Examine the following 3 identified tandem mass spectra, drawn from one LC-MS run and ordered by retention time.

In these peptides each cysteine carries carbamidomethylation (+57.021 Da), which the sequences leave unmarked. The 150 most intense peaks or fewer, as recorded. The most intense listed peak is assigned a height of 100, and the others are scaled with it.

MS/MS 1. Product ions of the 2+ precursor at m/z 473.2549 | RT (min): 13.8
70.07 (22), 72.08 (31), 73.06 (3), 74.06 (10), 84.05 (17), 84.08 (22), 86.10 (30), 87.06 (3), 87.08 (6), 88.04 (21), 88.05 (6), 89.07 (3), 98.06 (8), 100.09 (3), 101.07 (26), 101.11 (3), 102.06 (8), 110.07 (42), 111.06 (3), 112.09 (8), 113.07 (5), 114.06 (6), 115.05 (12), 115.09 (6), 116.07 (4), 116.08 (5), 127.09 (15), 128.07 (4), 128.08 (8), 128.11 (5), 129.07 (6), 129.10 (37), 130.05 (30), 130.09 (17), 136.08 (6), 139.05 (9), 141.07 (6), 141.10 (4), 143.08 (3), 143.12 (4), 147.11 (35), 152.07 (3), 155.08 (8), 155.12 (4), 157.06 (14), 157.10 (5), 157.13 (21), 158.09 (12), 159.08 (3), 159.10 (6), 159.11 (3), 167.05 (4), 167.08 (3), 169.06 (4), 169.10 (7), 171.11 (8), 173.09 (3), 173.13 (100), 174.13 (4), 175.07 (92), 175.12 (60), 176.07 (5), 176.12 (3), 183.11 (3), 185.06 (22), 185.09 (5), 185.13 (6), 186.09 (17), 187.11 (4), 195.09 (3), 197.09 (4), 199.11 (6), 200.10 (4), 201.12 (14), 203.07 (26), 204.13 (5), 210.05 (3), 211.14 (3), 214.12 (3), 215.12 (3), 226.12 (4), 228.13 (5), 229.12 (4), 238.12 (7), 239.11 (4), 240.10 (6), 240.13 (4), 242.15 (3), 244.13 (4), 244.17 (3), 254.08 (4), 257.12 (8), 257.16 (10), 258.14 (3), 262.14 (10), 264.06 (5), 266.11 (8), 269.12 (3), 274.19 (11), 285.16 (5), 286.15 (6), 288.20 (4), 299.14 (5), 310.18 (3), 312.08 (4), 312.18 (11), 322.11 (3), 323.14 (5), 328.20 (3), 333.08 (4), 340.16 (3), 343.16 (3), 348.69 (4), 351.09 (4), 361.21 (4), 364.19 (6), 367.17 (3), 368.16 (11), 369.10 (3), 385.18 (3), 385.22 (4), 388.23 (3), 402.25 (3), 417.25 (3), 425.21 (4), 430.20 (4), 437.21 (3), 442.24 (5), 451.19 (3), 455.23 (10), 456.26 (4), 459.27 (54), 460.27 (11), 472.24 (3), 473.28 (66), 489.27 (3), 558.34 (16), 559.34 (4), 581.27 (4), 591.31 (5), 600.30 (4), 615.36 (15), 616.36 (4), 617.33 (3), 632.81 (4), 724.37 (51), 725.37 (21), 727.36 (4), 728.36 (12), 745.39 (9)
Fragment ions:
y1 +K 147.11
y2 +D 262.14
y3 +V 361.21
y4 +Q 489.27
y5 +Q 617.33
y6 +Q 745.39
b2 +TV 201.12
y1-H2O 129.10
y1-NH3 130.09
y2-H2O 244.13
y5-NH3 600.30
y6-NH3 728.36
y6-H2O++ 364.19
b2-H2O 183.11
a1 74.06
a2 173.13
Imm-V 72.08
Imm-Q-NH3 84.05
Imm-K-NH3 84.08
Imm-D 88.04
Imm-Q 101.07
Imm-K 101.11
a2 isotope 174.13
Call: TVQQQVDK (prob. 90%)
Source protein: Twitchin (unc-22, Q23551) | Residues: 1137-1144 | Taxon: Caenorhabditis elegans | Order not shown by the fragments: T1-V2

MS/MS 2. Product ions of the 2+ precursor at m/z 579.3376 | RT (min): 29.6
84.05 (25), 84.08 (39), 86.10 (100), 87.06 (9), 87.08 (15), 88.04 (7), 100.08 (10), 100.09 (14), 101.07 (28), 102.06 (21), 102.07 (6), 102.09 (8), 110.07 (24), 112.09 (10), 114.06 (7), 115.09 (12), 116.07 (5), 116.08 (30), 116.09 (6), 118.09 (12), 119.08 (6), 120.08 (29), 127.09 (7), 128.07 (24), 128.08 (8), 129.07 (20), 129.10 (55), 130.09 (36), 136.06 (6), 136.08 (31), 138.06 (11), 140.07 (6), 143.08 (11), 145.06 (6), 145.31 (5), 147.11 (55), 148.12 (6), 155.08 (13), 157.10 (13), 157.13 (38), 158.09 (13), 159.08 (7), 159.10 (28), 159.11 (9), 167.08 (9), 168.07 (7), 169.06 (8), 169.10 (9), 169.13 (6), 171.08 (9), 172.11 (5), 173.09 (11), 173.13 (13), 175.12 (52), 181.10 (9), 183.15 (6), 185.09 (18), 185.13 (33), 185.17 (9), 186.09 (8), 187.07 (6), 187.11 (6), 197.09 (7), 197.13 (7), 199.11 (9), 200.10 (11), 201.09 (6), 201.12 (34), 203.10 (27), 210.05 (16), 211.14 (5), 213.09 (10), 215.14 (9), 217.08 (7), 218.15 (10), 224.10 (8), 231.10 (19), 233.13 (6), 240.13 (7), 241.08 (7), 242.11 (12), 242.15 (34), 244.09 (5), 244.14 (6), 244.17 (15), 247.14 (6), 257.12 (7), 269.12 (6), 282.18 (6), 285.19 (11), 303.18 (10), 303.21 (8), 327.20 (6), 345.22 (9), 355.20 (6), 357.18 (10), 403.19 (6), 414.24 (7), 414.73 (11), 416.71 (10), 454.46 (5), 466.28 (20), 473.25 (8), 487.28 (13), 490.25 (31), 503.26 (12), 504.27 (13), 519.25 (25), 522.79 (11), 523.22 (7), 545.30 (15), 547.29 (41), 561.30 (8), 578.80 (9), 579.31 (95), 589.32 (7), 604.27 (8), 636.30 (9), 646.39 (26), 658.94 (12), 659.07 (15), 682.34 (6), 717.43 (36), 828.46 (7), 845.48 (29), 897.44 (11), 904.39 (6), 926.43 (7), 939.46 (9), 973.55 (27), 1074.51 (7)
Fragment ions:
y1 +K 147.11
y2 +R 303.21
y5 +TIE 646.39
y6 +A 717.43
y7 +Q 845.48
y9 +GA 973.55
y9++ 487.28
y10++ +A 522.79
b2 +LA 185.13
b3 +G 242.15
y1-H2O 129.10
y1-NH3 130.09
y3-H2O 414.24
y7-NH3 828.46
y7-NH3++ 414.73
a2 157.13
internal AGA 200.10
internal GAQ 257.12
Imm-E-H2O 84.05
Imm-K-NH3 84.08
Imm-L/I 86.10
Imm-Q 101.07
Imm-E 102.06
Imm-R-NH3 112.09
y1 isotope 148.12
Call: LAGAQATIERK (prob. 99%)
Source protein: Mitochondrial import receptor subunit TOM40 homolog (tomm-40, Q18090) | Residues: 121-131 | Taxon: Caenorhabditis elegans | Order not shown by the fragments: T7-E9

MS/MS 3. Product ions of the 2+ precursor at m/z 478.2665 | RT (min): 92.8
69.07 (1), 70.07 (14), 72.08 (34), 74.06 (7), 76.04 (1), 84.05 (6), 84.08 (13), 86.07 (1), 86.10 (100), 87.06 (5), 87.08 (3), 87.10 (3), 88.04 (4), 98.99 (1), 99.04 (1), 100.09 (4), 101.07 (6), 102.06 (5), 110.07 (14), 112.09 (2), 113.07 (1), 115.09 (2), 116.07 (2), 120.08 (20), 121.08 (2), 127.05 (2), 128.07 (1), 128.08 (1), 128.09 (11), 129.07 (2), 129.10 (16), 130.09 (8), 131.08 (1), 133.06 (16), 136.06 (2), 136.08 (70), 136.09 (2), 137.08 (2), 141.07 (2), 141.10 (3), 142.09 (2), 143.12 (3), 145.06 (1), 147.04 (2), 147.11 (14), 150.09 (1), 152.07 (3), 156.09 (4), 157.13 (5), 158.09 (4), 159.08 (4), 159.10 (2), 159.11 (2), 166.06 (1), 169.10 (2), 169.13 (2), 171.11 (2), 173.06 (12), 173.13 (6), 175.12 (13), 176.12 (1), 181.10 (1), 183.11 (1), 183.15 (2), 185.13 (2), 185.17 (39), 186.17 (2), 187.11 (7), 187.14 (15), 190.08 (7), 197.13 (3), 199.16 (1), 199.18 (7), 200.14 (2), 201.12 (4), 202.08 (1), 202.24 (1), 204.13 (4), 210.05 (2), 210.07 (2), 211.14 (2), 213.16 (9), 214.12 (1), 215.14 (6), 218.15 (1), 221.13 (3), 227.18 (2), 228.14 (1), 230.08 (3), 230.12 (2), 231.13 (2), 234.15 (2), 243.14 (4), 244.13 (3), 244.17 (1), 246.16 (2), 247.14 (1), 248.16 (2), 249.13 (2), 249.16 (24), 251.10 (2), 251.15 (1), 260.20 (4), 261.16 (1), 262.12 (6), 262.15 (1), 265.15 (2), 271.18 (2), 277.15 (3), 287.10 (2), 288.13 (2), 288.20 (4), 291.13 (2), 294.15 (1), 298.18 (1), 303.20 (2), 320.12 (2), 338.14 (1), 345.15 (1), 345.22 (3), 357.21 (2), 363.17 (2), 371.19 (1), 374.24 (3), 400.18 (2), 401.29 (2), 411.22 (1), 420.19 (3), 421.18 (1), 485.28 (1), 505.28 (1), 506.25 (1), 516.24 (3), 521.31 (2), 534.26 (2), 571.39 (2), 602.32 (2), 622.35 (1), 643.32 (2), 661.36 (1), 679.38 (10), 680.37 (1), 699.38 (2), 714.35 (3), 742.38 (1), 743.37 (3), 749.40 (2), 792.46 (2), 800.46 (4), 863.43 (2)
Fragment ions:
y1 +K 147.11
y2 +L 260.20
y3 +N 374.24
y4 +F 521.31
y4++ 261.16
y5 +T 622.35
y6 +G 679.38
y7 +L 792.46
b2 +YL 277.15
y1-H2O 129.10
y1-NH3 130.09
y3-NH3 357.21
y6-H2O 661.36
a2 249.16
internal TFN 363.17
internal GTFN 420.19
Imm-T 74.06
Imm-K-NH3 84.08
Imm-L/I 86.10
Imm-N 87.06
Imm-F 120.08
Imm-Y 136.08
Imm-L/I isotope 87.10
Imm-F isotope 121.08
Imm-Y isotope 137.08
Call: YLGTFNLK (prob. 98%)
Source protein: Protein YIF1 (yif-1, Q2PJ77) | Residues: 121-128 | Taxon: Caenorhabditis elegans | Order not shown by the fragments: none

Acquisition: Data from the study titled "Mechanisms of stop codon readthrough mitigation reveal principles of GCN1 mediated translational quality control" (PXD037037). Species in the dataset: Caenorhabditis elegans and Homo sapiens. The proteins underwent trypsin digestion. Acquired on Q Exactive HF with HCD.